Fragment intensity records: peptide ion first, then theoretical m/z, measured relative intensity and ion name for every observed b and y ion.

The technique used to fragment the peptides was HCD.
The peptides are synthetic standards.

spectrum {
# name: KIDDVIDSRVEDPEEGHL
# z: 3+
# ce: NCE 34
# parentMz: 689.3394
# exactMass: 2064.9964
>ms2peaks
• 681.32 → 1000 [y6]
• 269.16 → 833 [y2]
• 634.30 → 694 [y11++]
• 326.18 → 527 [y3]
• 693.35 → 417 [b12++]
• 912.92 → 417 [y16++]
• 455.22 → 361 [y4]
• 242.19 → 278 [b2]
• 969.46 → 250 [y17++]
• 472.24 → 222 [b4]
• 799.42 → 222 [b7]
• 357.21 → 194 [b3]
• 571.31 → 139 [b5]
• 748.35 → 139 [y13++]
• 797.89 → 139 [y14++]
• 899.43 → 139 [b16++]
• 132.10 → 83 [y1]
• 691.81 → 83 [y12++]
• 806.40 → 83 [b14++]
• 855.40 → 83 [y15++]
• 584.27 → 56 [y5]
• 870.92 → 56 [b15++]
• 796.35 → 28 [y7]
}

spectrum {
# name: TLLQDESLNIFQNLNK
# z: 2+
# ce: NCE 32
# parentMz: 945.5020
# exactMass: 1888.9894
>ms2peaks
• 215.14 → 1000 [b2]
• 763.41 → 740 [y6]
• 990.54 → 470 [y8]
• 1434.72 → 440 [y12]
• 1190.65 → 410 [y10]
• 616.34 → 350 [y5]
• 488.28 → 330 [y4]
• 261.16 → 300 [y2]
• 876.49 → 210 [y7]
• 1103.62 → 190 [y9]
• 1319.70 → 170 [y11]
• 328.22 → 150 [b3]
• 147.11 → 140 [y1]
• 374.24 → 130 [y3]
• 1127.59 → 110 [b10]
• 700.35 → 90 [b6]
• 1562.78 → 80 [y13]
• 1675.86 → 70 [y14]
}

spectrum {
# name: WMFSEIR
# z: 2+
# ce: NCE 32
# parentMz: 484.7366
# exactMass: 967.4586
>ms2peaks
• 651.35 → 1000 [y5]
• 782.39 → 570 [y6]
• 288.20 → 280 [y2]
• 504.28 → 270 [y4]
• 175.12 → 110 [y1]
• 318.13 → 60 [b2]
• 417.25 → 40 [y3]
}

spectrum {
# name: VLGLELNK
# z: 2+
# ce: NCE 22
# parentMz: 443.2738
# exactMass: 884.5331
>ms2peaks
• 673.39 → 1000 [y6]
• 213.16 → 470 [b2]
• 786.47 → 150 [y7]
• 393.74 → 90 [y7++]
• 503.28 → 60 [y4]
• 270.18 → 50 [b3]
• 261.16 → 30 [y2]
• 374.24 → 30 [y3]
• 616.37 → 30 [y5]
}

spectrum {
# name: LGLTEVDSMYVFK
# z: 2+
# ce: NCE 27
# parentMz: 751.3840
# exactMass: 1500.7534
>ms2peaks
• 1218.57 → 1000 [y10]
• 988.48 → 940 [y8]
• 1117.52 → 790 [y9]
• 889.41 → 740 [y7]
• 294.18 → 310 [y2]
• 1388.68 → 270 [y12]
• 774.39 → 260 [y6]
• 171.11 → 200 [b2]
• 284.20 → 200 [b3]
• 556.31 → 180 [y4]
• 385.24 → 170 [b4]
• 514.29 → 140 [b5]
• 147.11 → 130 [y1]
• 393.25 → 120 [y3]
• 666.33 → 120 [y11++]
• 687.35 → 120 [y5]
• 609.79 → 110 [y10++]
• 613.36 → 80 [b6]
• 1331.66 → 60 [y11]
}

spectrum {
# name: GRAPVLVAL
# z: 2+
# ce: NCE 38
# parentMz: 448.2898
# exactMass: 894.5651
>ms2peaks
• 594.37 → 1000 [b6]
• 132.10 → 390 [y1]
• 481.29 → 380 [b5]
• 693.44 → 260 [b7]
• 203.14 → 240 [y2]
• 764.48 → 60 [b8]
• 214.13 → 50 [b2]
• 285.17 → 50 [b3]
• 297.69 → 20 [b6++]
• 382.22 → 10 [b4]
}